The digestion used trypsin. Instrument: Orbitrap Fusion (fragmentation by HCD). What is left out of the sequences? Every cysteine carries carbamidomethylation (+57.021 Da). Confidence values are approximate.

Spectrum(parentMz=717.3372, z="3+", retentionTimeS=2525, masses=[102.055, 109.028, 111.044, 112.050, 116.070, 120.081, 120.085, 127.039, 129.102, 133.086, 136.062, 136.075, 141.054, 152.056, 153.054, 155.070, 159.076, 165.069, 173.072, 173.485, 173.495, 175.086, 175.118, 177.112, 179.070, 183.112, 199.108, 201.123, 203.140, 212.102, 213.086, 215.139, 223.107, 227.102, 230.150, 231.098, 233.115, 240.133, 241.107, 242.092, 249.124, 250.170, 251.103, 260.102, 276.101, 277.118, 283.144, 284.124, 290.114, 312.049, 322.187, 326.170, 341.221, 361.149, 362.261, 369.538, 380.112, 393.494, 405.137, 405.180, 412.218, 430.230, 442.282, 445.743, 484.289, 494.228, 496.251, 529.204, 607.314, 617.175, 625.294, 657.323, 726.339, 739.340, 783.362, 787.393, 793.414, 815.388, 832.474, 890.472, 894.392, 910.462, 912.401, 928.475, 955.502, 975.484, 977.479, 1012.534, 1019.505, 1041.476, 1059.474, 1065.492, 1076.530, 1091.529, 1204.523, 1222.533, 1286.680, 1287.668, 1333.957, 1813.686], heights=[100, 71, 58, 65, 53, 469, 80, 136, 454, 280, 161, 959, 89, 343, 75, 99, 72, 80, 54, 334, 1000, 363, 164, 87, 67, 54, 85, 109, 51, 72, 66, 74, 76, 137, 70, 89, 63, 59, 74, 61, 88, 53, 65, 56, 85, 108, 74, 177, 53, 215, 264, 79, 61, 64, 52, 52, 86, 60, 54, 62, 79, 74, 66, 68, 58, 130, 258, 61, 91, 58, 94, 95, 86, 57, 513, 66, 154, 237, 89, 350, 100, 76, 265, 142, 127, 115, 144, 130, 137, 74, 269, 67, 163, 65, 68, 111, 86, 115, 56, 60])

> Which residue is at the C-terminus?
It is arginine (R).

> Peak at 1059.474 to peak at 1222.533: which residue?
Gap of 163.059 observed, consistent with residue mass 163.063 for tyrosine (Y).

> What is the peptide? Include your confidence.
LSAKGDDGALYFEGTEGTYR 90%

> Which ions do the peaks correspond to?
Imm-E 102.055
Imm-F 120.081
Imm-Y 136.075
y1 175.118
b2-H2O 183.112
b2 201.123
y4 496.251
y5 625.294
y6 726.339
y7 783.362
a9 787.393
b9 815.388
y8-H2O 894.392
b10-H2O 910.462
y8 912.401
b10 928.475
y9 1059.474
b11 1091.529
y10-H2O 1204.523
y10 1222.533

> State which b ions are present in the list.
b2, b9, b10 and b11.

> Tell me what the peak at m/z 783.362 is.
m/z 783.362 is y7: the last 7 residues (GTEGTYR), charge 1+.

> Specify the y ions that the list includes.
y1, y4, y5, y6, y7, y8, y9 and y10.

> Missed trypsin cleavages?
After K4; 1 in total.